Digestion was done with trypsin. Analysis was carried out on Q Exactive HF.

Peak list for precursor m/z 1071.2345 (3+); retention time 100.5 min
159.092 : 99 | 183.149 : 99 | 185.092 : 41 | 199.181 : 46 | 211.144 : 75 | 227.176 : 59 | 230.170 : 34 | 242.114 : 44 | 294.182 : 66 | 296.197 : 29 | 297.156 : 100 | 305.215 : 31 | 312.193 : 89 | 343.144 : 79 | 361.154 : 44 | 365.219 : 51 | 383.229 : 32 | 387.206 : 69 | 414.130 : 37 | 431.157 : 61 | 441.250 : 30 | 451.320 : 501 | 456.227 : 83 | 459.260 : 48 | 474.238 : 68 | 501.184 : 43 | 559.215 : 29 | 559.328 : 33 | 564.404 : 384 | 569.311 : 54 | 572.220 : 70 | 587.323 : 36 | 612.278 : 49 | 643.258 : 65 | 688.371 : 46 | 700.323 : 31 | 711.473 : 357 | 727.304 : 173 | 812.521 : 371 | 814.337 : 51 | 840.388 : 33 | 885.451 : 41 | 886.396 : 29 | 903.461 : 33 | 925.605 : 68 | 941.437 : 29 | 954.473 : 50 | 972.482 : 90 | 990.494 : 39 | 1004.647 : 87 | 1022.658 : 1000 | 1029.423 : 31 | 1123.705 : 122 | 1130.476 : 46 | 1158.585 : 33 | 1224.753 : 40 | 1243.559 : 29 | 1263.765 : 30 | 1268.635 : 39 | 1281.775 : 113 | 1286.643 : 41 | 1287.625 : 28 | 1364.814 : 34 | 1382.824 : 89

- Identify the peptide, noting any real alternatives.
  - LLC[Carbamidomethyl]SITGGTSPAQWEDITGTTPLTFIK[TMTpro] - very high

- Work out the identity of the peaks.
  159.092 imm W, 183.149 internal-PL-CO, 185.092 internal-SP, 199.181 a2, 211.144 internal-PL, 227.176 b2, 294.182 internal-TPL-H2O, 297.156 internal-PAQ, 305.215 intact tag, 312.193 internal-TPL, 343.144 internal-LC[Carbamidomethyl]S-H2O, 361.154 internal-LC[Carbamidomethyl]S, 387.206 b3, 431.157 internal-WED, 451.320 y1, 456.227 b4-H2O, 459.260 internal-PLTF, 474.238 b4, 559.215 internal-QWED, 559.328 a5, 564.404 y2, 569.311 b5-H2O, 587.323 b5, 612.278 internal-PAQWE, 688.371 b6, 711.473 y3, 727.304 internal-PAQWED, 812.521 y4, 885.451 b9-H2O, 903.461 b9, 925.605 y5, 972.482 b10-H2O, 990.494 b10, 1004.647 y6-H2O, 1022.658 y6, 1123.705 y7, 1158.585 b12, 1224.753 y8, 1263.765 y9-H2O, 1268.635 b13-H2O, 1281.775 y9, 1286.643 b13, 1364.814 y10-H2O, 1382.824 y10

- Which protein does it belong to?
  Ankyrin-3 (Ank3, O70511), residues 1252 to 1278.

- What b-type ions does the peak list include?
  b2, b3, b4, b5, b6, b9, b10, b12 and b13.

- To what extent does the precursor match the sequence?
  A theoretical m/z of 1071.2342 puts the error at +0.3 ppm.